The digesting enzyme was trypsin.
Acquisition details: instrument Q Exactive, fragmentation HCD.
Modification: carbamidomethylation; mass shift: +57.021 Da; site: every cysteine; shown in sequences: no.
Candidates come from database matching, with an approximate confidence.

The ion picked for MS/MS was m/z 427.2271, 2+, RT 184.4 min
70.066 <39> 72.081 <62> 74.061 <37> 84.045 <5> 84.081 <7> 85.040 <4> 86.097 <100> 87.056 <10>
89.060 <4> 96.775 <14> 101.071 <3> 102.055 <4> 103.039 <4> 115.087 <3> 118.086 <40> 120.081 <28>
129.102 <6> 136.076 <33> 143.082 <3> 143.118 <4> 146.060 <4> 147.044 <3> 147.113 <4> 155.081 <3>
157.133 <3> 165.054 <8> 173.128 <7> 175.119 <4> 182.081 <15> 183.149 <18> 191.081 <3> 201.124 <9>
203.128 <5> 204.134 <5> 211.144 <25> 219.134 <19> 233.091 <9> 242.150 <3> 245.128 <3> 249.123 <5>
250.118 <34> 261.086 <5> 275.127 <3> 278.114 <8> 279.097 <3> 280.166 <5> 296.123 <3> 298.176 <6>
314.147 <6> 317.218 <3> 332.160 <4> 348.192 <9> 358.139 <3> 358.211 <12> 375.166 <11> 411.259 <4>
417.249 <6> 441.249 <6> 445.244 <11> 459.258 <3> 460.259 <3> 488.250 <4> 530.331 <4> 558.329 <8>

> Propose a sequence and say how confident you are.
NYPIFTV
Conf.: 95%

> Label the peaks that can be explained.
118.09 y1 | 219.13 y2 | 278.11 b2 | 375.17 b3 | 488.25 b4 | 201.12 y2-H2O | 348.19 y3-H2O | 558.33 y5-H2O | 261.09 b2-NH3 | 358.14 b3-NH3 | 87.06 a1 | 250.12 a2 | 183.15 int PI-CO | 211.14 int PI | 249.12 int FT | 358.21 int PIF | 459.26 int PIFT | 70.07 Imm-P | 72.08 Imm-V | 74.06 Imm-T | 86.10 Imm-L/I | 120.08 Imm-F | 136.08 Imm-Y

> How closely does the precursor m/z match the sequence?
Compared with the calculated m/z (427.2264), the error amounts to +1.7 ppm.

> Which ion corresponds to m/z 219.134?
That's y2 at m/z 219.134, in other words the last 2 residues (TV), charge 1+.